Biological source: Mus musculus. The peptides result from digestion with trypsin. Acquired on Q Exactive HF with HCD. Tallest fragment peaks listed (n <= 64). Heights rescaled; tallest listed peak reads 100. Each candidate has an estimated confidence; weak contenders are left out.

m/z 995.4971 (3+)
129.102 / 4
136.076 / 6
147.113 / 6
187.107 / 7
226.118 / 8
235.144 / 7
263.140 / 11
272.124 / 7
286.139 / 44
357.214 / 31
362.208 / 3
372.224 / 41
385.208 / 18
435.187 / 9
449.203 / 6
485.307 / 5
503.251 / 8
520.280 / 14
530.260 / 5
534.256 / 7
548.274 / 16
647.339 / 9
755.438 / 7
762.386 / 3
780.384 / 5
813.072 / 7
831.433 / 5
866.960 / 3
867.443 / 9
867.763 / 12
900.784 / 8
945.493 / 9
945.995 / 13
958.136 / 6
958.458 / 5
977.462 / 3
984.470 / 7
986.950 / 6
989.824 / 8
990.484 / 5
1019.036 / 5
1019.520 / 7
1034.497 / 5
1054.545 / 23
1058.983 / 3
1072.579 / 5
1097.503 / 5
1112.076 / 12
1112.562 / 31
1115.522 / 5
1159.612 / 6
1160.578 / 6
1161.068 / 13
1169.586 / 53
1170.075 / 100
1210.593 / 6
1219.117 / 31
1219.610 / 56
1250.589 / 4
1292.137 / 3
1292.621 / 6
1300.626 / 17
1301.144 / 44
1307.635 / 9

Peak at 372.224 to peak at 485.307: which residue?
The separation is 113.083, consistent with leucine or isoleucine (L/I) at residue mass 113.084.

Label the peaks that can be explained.
147.113,y1 +K
372.224,y3 +PQ
485.307,y4 +L
755.438,y7 +GVN
1072.579,y10 +SMV
1159.612,y11 +S
945.493,y18^2
1019.036,y19^2 +F
1054.545,y20^2 +A
1112.076,y21^2 +D
1169.586,y22^2 +N(deam)
1219.117,y23^2 +V
1300.626,y24^2 +Y
286.139,b3 +LGD
385.208,b4 +V
548.274,b5 +Y
647.339,b6 +V
1115.522,b21^2
1250.589,b24^2 +GVN
129.102,y1-H2O
1160.578,y22-H2O^2
1161.068,y22-NH3^2
1210.593,y23-NH3^2
1292.137,y24-NH3^2
530.260,b5-H2O
357.214,a4
520.280,a5
989.824,precursor-NH3^3
226.118,internal-PQ
235.144,internal-VY-CO
263.140,internal-VY
272.124,internal-GDV
362.208,internal-VYV
435.187,internal-GDVY
136.076,Y immonium
945.995,y18^2 M+1
1219.610,y23^2 M+1

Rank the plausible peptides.
LGDVYVN(deam)DAFGTAHRAHSSMVGVNLPQK
Conf.: 85%
Other possibilities: another sequence or form (confidence 15%)